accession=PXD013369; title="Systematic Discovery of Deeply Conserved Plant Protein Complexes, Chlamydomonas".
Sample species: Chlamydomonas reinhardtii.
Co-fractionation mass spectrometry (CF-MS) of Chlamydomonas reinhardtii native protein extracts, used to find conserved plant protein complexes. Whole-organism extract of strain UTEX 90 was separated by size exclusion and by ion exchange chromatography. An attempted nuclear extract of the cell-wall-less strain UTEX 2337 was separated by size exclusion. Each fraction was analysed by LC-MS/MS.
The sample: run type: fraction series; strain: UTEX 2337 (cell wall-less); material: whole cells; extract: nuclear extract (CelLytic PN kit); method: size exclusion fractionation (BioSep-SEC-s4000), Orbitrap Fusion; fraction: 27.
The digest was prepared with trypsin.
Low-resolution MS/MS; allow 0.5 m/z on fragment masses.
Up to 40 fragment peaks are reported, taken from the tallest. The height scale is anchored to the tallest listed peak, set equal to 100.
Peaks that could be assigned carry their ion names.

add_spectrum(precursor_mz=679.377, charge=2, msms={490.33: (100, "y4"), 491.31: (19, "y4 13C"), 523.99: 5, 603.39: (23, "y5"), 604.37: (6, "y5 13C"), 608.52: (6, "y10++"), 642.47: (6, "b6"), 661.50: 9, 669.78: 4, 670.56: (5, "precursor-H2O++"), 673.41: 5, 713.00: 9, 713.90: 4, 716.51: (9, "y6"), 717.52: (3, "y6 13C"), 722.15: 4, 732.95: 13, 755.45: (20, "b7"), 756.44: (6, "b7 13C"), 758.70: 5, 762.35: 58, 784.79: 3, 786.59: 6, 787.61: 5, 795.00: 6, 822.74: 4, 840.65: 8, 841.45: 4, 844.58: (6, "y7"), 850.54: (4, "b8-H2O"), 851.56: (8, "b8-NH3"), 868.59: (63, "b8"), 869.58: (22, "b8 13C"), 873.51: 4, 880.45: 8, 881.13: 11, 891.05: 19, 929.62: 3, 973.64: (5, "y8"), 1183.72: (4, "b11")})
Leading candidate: AALEEQLLPAFR, probability 0.99
Modified residues: none | Share of listed intensity explained: 61% | Cleavages seen: 7 of 11 | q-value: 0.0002 | Stretches of unproven order: L3-E4, P9-F11